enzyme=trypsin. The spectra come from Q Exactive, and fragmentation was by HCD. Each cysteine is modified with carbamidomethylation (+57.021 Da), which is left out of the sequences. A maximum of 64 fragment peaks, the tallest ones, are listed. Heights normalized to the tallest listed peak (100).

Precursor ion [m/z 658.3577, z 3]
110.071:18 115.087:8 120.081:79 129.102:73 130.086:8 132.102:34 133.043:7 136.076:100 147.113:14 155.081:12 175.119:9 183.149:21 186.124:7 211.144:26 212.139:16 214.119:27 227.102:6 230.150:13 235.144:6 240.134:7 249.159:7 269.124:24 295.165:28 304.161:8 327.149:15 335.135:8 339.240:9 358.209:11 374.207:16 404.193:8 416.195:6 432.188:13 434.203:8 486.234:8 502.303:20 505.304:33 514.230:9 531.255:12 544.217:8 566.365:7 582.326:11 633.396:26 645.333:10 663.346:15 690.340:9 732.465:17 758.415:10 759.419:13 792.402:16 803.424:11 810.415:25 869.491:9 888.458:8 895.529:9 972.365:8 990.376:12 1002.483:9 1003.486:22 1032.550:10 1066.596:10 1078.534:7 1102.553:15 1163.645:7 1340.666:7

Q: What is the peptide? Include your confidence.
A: TKQFGTFPGNYVKPLYL (secure, 99%)

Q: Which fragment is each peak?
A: 132.102 [y1+ +L] | 295.165 [y2+ +Y] | 505.304 [y4+ +PL] | 633.396 [y5+ +K] | 732.465 [y6+ +V] | 895.529 [y7+ +Y] | 1066.596 [y9+ +GN] | 1163.645 [y10+ +P] | 582.326 [y10++] | 230.150 [b2+ +TK] | 358.209 [b3+ +Q] | 663.346 [b6+ +FGT] | 810.415 [b7+ +F] | 1078.534 [b10+ +PGN] | 1340.666 [b12+ +YV] | 212.139 [b2-H2O+] | 645.333 [b6-H2O+] | 792.402 [b7-H2O+] | 531.255 [b10-NH3++] | 155.081 [int PG] | 183.149 [int PL-CO] | 211.144 [int PL] | 269.124 [int PGN] | 335.135 [int GNY] | 339.240 [int KPL] | 374.207 [int PLY] | 416.195 [int FPGN] | 432.188 [int PGNY] | 434.203 [int QFGT] | 502.303 [int KPLY] | 120.081 [imm. F] | 136.076 [imm. Y]

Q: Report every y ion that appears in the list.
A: y1, y2, y4, y5, y6, y7, y9 and y10.